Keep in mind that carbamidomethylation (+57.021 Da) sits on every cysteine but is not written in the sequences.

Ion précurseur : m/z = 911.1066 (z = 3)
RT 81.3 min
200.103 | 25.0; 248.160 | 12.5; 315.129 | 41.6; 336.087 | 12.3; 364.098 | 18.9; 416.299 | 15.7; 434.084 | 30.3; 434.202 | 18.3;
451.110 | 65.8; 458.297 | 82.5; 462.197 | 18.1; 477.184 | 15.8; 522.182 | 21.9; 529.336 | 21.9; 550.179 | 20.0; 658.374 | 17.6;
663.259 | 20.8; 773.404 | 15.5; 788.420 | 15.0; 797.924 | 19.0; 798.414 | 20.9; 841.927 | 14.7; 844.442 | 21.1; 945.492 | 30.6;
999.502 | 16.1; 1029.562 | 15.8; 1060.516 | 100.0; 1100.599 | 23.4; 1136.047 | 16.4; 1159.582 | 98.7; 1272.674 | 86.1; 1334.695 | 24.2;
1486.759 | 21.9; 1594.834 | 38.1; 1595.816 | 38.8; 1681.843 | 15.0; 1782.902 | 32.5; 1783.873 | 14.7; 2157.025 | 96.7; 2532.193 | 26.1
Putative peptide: AQDFICDVTSPYSFAQLEQDIRK - confident
Mods: only the fixed ones; Molecular formula: C120H183N31O40S; Explained intensity: 34%; Bond coverage: 12 of 22; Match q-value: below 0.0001
Fragment matches:
200.103 | 25.0 b2; 248.160 | 12.5 ?; 315.129 | 41.6 b3; 336.087 | 12.3 ?; 364.098 | 18.9 ?; 416.299 | 15.7 y3; 434.084 | 30.3 ?; 434.202 | 18.3 a4;
451.110 | 65.8 ?; 458.297 | 82.5 ?; 462.197 | 18.1 b4; 477.184 | 15.8 ?; 522.182 | 21.9 ?; 529.336 | 21.9 ?; 550.179 | 20.0 ?; 658.374 | 17.6 ?;
663.259 | 20.8 ?; 773.404 | 15.5 ?; 788.420 | 15.0 y6; 797.924 | 19.0 y13 2+; 798.414 | 20.9 ?; 841.927 | 14.7 ?; 844.442 | 21.1 ?; 945.492 | 30.6 ?;
999.502 | 16.1 ?; 1029.562 | 15.8 y8; 1060.516 | 100.0 ?; 1100.599 | 23.4 y9; 1136.047 | 16.4 ?; 1159.582 | 98.7 ?; 1272.674 | 86.1 ?; 1334.695 | 24.2 y11;
1486.759 | 21.9 ?; 1594.834 | 38.1 y13; 1595.816 | 38.8 ?; 1681.843 | 15.0 y14; 1782.902 | 32.5 y15; 1783.873 | 14.7 ?; 2157.025 | 96.7 y18; 2532.193 | 26.1 y21

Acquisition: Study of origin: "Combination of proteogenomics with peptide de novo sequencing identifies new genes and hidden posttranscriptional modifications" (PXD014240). The material is from Sordaria macrospora. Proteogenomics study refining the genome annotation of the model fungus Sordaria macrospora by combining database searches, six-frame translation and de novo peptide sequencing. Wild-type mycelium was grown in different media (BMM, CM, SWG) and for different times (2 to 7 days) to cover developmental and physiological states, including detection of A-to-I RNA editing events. The sample: strain: R19027 (wild type); genotype: wild type; genome: PRJNA391581; material: mycelium; time: 7 days; medium: BMM liquid medium; method: trypsin digestion, pH 8. Peptides were generated by digestion with trypsin.